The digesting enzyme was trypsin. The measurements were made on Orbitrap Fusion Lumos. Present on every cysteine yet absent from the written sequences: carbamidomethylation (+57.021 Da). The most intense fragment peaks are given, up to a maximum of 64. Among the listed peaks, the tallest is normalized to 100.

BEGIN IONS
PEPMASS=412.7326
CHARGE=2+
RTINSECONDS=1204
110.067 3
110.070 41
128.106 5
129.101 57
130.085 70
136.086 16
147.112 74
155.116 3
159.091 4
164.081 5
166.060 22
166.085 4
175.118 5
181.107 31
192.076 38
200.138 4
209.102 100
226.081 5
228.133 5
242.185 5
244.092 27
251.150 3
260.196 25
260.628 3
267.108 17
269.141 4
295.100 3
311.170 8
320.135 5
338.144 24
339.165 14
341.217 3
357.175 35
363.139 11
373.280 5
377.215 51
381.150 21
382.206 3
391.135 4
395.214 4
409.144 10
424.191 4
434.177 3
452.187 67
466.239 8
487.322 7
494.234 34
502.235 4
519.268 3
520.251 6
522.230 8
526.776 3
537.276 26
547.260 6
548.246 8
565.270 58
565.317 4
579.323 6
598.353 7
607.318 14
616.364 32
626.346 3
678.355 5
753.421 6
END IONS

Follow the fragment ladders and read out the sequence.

The precursor ion at m/z 412.7326 carries charge 2+, so its neutral mass is 823.451 Da.

Take water plus a proton (19.018) as the start and read the y series from the C-terminus:
y1 147.112: +128.094 = K
y2 260.196: +113.084 = L/I
y3 373.280: +113.084 = L/I
y4 487.322: +114.042 = N
y5 616.364: +129.042 = E
y6 753.421: +137.057 = H
Intact peptide (MH+) less the final y ion: 71.04 = A

b ladder, starting at 1.007 for a proton, read from the N-terminus:
b2 209.102: +208.095 = possibly A + H
b3 338.144: +129.042 = E
b4 452.187: +114.043 = N
b5 565.270: +113.083 = L/I
b6 678.355: +113.085 = L/I
MH+ minus water minus the last b ion: 128.09 = K

The matched sequence, AHENLLK, has a theoretical mass of 823.455 Da. The ladders do not distinguish L from I.

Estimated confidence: 0.99
Fragment matches: y1 147.112, y2 260.196, y3 373.280, y4 487.322, y5 616.364, y6 753.421, y6++ 377.215, b2 209.102, b3 338.144, b4 452.187, b5 565.270, b6 678.355, y1-H2O 129.101, y1-NH3 130.085, y2-H2O 242.185, y5-H2O 598.353, b3-H2O 320.135, b4-H2O 434.177, b5-H2O 547.260, b5-NH3 548.246, a2 181.107, a4 424.191, a5 537.276, internal NL-CO 200.138, internal EN-H2O 226.081, internal NL 228.133, internal EN 244.092, internal HE 267.108, internal ENL-H2O 339.165, internal NLL 341.217, internal ENL 357.175, internal HEN-H2O 363.139, internal HEN 381.150, internal HENL 494.234, imm. H 110.070